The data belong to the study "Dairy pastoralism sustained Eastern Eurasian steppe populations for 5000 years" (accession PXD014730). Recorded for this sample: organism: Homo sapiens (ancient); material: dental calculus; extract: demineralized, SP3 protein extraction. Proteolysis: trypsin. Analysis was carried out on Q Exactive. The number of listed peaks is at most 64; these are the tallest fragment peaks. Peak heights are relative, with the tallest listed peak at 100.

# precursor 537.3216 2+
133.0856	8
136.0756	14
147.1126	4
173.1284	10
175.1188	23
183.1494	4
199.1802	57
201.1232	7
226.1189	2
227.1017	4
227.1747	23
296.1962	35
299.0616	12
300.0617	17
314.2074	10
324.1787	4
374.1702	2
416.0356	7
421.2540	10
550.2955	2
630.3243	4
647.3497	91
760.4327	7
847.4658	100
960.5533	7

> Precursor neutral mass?
Applying (m/z − 1.00728) × 2 yields 1072.629 Da.

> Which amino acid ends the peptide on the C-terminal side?
Arginine (R)

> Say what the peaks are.
| m/z | ion |
|---|---|
| 175.12 | y1 |
| 421.25 | y3 |
| 550.30 | y4 |
| 647.35 | y5 |
| 324.18 | y5++ |
| 760.43 | y6 |
| 847.47 | y7 |
| 960.55 | y8 |
| 227.17 | b2 |
| 314.21 | b3 |
| 630.32 | y5-NH3 |
| 296.20 | b3-H2O |
| 199.18 | a2 |
| 173.13 | internal LS-CO |
| 201.12 | internal LS |
| 227.10 | internal PE |
| 374.17 | internal PEF |

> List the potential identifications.
LLSIPEFVR, probability 99%

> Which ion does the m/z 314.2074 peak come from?
The ion b3 accounts for m/z 314.2074: the first 3 residues (LLS), charge 1+.

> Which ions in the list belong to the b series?
b2 and b3.

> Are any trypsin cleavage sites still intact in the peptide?
No.

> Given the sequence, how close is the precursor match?
Calc. m/z 537.3213, error +0.5 ppm.